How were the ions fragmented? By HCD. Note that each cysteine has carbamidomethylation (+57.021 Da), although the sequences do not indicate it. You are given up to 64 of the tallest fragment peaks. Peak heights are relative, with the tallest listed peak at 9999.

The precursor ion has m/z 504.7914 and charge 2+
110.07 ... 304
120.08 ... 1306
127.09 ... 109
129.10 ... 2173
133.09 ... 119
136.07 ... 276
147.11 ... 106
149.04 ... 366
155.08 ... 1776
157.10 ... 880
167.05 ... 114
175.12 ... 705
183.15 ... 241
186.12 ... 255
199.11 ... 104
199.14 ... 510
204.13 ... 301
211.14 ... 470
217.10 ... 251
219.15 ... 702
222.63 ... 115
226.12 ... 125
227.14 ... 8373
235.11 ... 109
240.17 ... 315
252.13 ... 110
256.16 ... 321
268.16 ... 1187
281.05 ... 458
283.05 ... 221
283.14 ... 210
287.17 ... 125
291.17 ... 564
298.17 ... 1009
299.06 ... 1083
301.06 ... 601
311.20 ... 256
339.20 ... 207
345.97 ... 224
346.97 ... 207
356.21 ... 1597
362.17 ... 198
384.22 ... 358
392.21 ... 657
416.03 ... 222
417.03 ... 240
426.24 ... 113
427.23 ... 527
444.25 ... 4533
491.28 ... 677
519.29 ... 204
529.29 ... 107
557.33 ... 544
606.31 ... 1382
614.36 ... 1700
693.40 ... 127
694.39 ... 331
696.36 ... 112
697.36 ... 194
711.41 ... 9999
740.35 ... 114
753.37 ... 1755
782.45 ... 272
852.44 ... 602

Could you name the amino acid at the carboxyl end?
Arginine, symbol R.

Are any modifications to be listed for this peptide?
Yes, specifically acetylation on the N-terminus.

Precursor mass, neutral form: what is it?
Take the m/z, subtract 1.00728, multiply what remains by 2, and you get 1007.568 Da.

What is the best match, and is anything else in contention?
(ac)-ALAPGLPTAR (99%)

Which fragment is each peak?
int(PG-CO) at 127.09 | int(PG) at 155.08 | y1 at 175.12 | int(LP-CO) at 183.15 | int(PT) at 199.11 | a2 at 199.14 | int(LP) at 211.14 | int(APG) at 226.12 | b2 at 227.14 | int(PGL) at 268.16 | b3 at 298.17 | int(LAPG) at 339.20 | y7^2 at 356.21 | y4-H2O at 426.24 | y4-NH3 at 427.23 | y4 at 444.25 | y5 at 557.33 | y6 at 614.36 | y7-H2O at 693.40 | y7-NH3 at 694.39 | y7 at 711.41 | y8 at 782.45
Likely co-fragmented peptide: GVVFDVTSGK [z=2] - y1 at 147.11 | b2 at 157.10 | y2 at 204.13 | b3 at 256.16 | y3 at 291.17 | y4 at 392.21 | y5 at 491.28 | y6 at 606.31 | y7 at 753.37 | y8 at 852.44